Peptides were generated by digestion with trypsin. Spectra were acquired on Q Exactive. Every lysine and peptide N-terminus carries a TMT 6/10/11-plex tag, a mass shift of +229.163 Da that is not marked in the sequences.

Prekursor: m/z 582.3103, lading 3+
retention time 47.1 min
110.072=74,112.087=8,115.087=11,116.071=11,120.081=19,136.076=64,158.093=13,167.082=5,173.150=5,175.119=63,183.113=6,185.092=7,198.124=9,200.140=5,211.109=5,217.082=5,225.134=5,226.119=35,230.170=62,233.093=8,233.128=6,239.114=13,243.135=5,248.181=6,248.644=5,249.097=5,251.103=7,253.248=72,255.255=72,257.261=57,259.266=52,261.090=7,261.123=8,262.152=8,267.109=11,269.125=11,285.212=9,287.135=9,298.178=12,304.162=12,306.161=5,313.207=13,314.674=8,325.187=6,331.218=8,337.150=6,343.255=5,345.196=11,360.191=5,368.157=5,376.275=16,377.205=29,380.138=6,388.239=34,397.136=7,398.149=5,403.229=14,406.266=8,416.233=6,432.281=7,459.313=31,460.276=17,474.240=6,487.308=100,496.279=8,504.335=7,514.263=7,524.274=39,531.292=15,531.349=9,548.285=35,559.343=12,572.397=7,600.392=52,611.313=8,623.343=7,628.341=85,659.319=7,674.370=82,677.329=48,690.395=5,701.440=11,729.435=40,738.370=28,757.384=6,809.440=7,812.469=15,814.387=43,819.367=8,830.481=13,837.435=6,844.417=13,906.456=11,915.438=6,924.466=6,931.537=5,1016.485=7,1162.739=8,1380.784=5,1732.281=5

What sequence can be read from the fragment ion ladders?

For precursor m/z 582.3103 and charge 3+: neutral mass 1743.909 Da.

The y series goes from the C-terminus, and its starting value is water plus a proton (19.018):
y1 175.119: +156.101 = R
y2 304.162: +129.043 = E
y4 548.285: +244.123 = a gap consistent with F + P, or L/I + M
y5 677.329: +129.044 = E
y6 814.387: +137.058 = H
y7 915.438: +101.051 = T
y8 1016.485: +101.047 = T
From the final y ion to the whole peptide (MH+): 728.43 = an unread stretch

b series read N-terminus first; origin at a proton (1.007):
b1 331.218: +330.211 = T with the terminal +229.16
b2 388.239: +57.021 = G
b3 487.308: +99.069 = V
b4 600.392: +113.084 = L/I
b5 729.435: +129.043 = E
b6 830.481: +101.046 = T
b7 931.537: +101.056 = T

The steps fix TGVLETTHE[244.123]ER, where a mass stands for residues that they leave open. Any L could be I.

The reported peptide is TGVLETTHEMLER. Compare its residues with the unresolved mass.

The gap of 244.123 is ML, calculated 244.125.
Total: 1743.903 Da calculated, 1743.909 Da from the precursor.

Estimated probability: 0.99
Ions assigned: imm. H at 110.072; imm. R-NH3 at 112.087; y1-NH3 at 158.093; y1 at 175.119; intact tag at 230.170; y2-NH3 at 287.135; y2 at 304.162; b1 at 331.218; int(THE) at 368.157; int(HEM-H2O) at 380.138; b2 at 388.239; int(HEM) at 398.149; a3 at 459.313; b3 at 487.308; y4 at 548.285; a4 at 572.397; b4 at 600.392; y5-H2O at 659.319; y5 at 677.329; a5 at 701.440; b5 at 729.435; b6-H2O at 812.469; y6 at 814.387; b6 at 830.481; y7 at 915.438; b7 at 931.537; y8 at 1016.485